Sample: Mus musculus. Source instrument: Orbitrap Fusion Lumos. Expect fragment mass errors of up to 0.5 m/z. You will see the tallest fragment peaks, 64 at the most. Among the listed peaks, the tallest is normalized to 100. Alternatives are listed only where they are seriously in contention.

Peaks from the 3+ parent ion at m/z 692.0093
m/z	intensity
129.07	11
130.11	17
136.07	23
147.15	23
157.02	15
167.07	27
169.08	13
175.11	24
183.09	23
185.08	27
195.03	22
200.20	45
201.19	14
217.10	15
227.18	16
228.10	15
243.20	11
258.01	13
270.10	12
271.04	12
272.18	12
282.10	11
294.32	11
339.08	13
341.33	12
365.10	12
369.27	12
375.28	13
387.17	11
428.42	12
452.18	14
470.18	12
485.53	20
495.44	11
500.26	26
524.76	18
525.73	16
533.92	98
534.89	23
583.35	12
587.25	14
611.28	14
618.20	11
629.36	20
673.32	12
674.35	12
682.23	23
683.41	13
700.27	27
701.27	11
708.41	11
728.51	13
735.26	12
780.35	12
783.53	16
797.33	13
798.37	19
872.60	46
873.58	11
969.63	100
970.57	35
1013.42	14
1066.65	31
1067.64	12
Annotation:
| m/z | ion |
|---|---|
| 175.11 | y1 |
| 387.17 | y3 |
| 500.26 | y4 |
| 629.36 | y5 |
| 728.51 | y6 |
| 872.60 | y8 |
| 969.63 | y9 |
| 485.53 | y9(2+) |
| 1066.65 | y10 |
| 533.92 | y10(2+) |
| 798.37 | b7 |
| 369.27 | y3-H2O |
| 183.09 | b2-H2O |
| 700.27 | b7-H3PO4 |
| 780.35 | b7-H2O |
| 797.33 | b8-H3PO4 |
| 701.27 | b7-H3PO4 13C |
| 873.58 | y8 13C |
| 970.57 | y9 13C |
| 1067.64 | y10 13C |
Peptide candidates: {"LSEDS(+79.97)DAPLPPSGVELVLR": "leaning", "LS(+79.97)EDSDAPLPPSGVELVLR": "doubtful"}
The site of the modification is ambiguous.
Protein match: E3 ubiquitin-protein ligase MGRN1 (Mgrn1, Q9D074) | Position in protein: 448-466 | Organism: Mus musculus | Measured neutral mass: 2073.006 Da